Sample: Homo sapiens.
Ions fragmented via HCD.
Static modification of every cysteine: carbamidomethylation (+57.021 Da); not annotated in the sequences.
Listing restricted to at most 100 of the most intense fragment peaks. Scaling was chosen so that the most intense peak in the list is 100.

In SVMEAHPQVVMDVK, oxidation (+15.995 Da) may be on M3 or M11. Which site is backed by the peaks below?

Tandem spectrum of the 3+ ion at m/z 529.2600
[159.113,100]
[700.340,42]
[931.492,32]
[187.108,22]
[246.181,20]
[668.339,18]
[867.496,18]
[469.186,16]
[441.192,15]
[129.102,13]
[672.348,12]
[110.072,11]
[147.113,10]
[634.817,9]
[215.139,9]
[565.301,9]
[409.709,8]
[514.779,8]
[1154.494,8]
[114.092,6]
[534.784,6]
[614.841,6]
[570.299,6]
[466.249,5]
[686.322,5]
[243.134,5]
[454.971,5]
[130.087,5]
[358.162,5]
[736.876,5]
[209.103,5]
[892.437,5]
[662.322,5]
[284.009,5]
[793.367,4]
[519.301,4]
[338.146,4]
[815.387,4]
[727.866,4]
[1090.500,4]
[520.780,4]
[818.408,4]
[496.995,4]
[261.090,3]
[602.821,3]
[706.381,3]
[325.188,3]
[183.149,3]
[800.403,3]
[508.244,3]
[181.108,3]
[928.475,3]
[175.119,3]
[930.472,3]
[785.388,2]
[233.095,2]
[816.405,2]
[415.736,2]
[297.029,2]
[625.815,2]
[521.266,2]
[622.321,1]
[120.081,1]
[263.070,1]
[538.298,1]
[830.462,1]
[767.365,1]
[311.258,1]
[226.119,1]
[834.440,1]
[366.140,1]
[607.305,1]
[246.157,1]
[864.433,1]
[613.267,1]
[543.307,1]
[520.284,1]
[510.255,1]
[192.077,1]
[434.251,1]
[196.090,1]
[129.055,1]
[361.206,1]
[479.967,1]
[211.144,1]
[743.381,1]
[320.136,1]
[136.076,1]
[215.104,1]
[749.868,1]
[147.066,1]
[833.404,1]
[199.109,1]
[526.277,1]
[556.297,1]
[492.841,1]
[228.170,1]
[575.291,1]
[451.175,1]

What is seen for y9++ at 534.784, y11++ at 634.817 and y8 at 931.492 fits M11 and does not fit M3. SVMEAHPQVVM[Oxidation]DVK, with M11 as the site.

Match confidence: 99%
Marked peaks:
147.113	y1
246.181	y2
361.206	y3
181.108	y3++
508.244	y4
706.381	y6
834.440	y7
931.492	y8
466.249	y8++
534.784	y9++
570.299	y10++
634.817	y11++
700.340	y12++
749.868	y13++
187.108	b2
129.102	y1-H2O
130.087	y1-NH3
228.170	y2-H2O
867.496	y8-CH4SO
434.251	y8-CH4SO++
538.298	y10-CH4SO++
602.821	y11-CH4SO++
625.815	y11-H2O++
668.339	y12-CH4SO++
159.113	a2
209.103	internal AH
215.104	internal DV
226.119	internal PQ
233.095	internal ME-CO
261.090	internal ME
263.070	internal M[Oxidation]D
320.136	internal EAH-H2O
325.188	internal PQV
338.146	internal EAH
469.186	internal MEAH
686.322	internal PQVVM[Oxidation]D
110.072	immonium H